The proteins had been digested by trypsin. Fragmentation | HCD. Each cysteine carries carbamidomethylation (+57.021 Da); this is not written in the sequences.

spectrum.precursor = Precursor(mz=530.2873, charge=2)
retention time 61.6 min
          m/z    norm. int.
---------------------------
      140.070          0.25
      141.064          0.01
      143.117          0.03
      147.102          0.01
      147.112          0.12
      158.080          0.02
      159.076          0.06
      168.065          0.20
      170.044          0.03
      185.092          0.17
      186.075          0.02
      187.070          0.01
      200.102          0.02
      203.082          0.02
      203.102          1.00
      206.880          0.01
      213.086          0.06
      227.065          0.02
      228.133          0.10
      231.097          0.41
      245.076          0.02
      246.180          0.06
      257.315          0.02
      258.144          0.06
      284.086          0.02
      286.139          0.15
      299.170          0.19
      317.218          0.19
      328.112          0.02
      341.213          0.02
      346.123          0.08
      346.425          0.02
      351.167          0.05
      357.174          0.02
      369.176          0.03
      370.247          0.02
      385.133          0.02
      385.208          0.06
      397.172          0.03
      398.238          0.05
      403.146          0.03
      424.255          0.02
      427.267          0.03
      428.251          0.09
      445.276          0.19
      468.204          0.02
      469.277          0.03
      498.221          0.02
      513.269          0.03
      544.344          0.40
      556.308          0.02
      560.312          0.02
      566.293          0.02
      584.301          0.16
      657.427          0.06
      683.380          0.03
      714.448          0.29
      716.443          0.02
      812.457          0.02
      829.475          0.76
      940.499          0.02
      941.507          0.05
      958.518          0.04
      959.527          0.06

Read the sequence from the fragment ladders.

With m/z 530.2873 and charge 2+, the precursor has a neutral mass of 1058.560 Da.

y ladder as read from the C-terminus, with water plus a proton (19.018) as the base:
y1 147.112: +128.094 = K
y2 246.180: +99.068 = V
y3 317.218: +71.038 = A
y4 445.276: +128.058 = Q
y5 544.344: +99.068 = V
y6 657.427: +113.083 = L/I
y7 714.448: +57.021 = G
y8 829.475: +115.027 = D
y9 958.518: +129.043 = E
Gap between the last y ion and the whole peptide (MH+): 101.05 = T

Series: b; read from: N-terminus; start: a proton (1.007):
b2 231.097: +230.090 = possibly E + T, or M + V (order not shown)
b3 346.123: +115.026 = D
b4 403.146: +57.023 = G

The peptide TEDGIVQAVK is the match, with a theoretical mass of 1058.561 Da. Telling L from I takes more than these masses.

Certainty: confident, 99%
Ions assigned: a2 203.102, y8 829.475, b2 231.097, y5 544.344, y7 714.448, y3 317.218, y4 445.276, int(VQA) 299.170, int(DGI) 286.139, y1 147.112, int(VQ) 228.133, y4-17 428.251, b3 346.123, y6 657.427, int(DGIV) 385.208, b2-18 213.086, y2 246.180, int(GIVQ) 398.238, y9 958.518, b4 403.146, y4-18 427.267, y9-18 940.499, b3-18 328.112, y8-17 812.457, int(ED) 245.076, b5-18 498.221, b4-18 385.133, int(ED-18) 227.065, int(QA) 200.102